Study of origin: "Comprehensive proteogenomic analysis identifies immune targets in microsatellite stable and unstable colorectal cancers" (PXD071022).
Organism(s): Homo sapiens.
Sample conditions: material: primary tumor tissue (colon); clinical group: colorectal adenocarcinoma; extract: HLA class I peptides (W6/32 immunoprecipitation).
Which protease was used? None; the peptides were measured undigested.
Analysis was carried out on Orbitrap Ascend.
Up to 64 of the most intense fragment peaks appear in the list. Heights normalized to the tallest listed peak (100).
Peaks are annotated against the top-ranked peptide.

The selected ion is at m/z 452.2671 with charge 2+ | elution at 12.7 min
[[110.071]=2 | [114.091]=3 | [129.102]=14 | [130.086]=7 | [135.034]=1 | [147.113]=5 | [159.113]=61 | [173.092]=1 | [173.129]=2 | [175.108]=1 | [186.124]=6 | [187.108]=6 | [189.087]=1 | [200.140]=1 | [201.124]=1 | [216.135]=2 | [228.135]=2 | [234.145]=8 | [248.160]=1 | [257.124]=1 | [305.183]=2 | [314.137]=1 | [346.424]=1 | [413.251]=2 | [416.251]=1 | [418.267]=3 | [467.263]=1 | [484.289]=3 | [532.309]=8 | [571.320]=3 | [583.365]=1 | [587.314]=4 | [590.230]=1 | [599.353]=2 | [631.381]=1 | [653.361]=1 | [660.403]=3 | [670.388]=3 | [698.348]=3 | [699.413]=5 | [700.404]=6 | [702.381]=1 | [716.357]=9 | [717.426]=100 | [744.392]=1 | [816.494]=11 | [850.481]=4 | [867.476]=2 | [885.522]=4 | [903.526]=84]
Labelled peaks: 147.11 -> y1, 234.15 -> y2, 305.18 -> y3, 418.27 -> y4, 532.31 -> y5, 660.40 -> y6, 717.43 -> y7, 816.49 -> y8, 187.11 -> b2, 599.35 -> b6, 670.39 -> b7, 129.10 -> y1-H2O, 130.09 -> y1-NH3, 201.12 -> y4-NH3++, 699.41 -> y7-H2O, 700.40 -> y7-NH3, 653.36 -> b7-NH3, 159.11 -> a2, 216.14 -> a3, 903.53 -> prec, 186.12 -> internal GK, 200.14 -> internal NL-CO, 228.14 -> internal NL, 413.25 -> internal GKNL
Proposed sequence: SVGKNLASK
Assignment confidence: 0.99
Modifications: none
Chemical formula: C38H70N12O13
Precursor error: +1.2 ppm
Share of listed intensity explained: 86%
Bonds covered: 8 of 8
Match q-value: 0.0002
Source protein: Sortilin-related receptor (SORL1, Q92673)
Residues: 509-517
Measured neutral mass: 902.520 Da
Residues the ladder does not order: none